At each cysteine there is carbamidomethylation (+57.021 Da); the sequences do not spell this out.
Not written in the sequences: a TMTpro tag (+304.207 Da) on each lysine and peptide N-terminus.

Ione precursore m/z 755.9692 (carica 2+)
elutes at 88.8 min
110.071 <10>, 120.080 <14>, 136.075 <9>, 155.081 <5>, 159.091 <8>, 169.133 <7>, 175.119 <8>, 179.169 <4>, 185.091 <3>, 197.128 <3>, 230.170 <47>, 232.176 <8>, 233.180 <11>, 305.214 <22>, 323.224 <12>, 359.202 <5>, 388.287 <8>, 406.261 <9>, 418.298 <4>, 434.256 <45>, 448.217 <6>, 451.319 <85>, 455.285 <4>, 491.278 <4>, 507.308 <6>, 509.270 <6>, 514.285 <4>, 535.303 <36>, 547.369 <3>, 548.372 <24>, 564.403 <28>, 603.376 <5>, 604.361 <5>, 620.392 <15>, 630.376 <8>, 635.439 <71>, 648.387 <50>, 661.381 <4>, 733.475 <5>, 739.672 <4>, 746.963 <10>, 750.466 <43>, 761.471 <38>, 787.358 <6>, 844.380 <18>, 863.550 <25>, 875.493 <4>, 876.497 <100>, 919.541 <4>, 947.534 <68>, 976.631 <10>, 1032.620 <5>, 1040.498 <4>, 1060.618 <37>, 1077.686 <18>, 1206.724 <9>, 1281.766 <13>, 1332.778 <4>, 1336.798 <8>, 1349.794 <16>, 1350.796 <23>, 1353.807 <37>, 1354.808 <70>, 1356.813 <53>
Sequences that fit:
1) ETLLDAIK: firm
Chemical formula: C56[13C]14H121N11[15N]4O20 | Cleavages seen: 7 of 7 | Protein match: Collagen alpha-1(XIV) chain (COL14A1, Q05707) | Location: 1094-1101 | Neutral mass: 1509.924 Da | Residues the ladder does not order: none
Peak annotations: {"y1": 451.319, "y2": 564.403, "y3": 635.439, "y4": 750.466, "y5": 863.550, "y6": 976.631, "y7": 1077.686, "b1": 434.256, "b2": 535.303, "b3": 648.387, "b4": 761.471, "b5": 876.497, "b6": 947.534, "b7": 1060.618, "b3-H2O": 630.376, "a1": 406.261, "a2": 507.308, "a3": 620.392, "a4": 733.475, "a6": 919.541, "a7": 1032.620, "precursor-H2O++": 746.963, "intact tag": 305.214}

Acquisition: Origin (species): Homo sapiens. Digest: trypsin. Which instrument and fragmentation? Orbitrap Exploris 480 and HCD.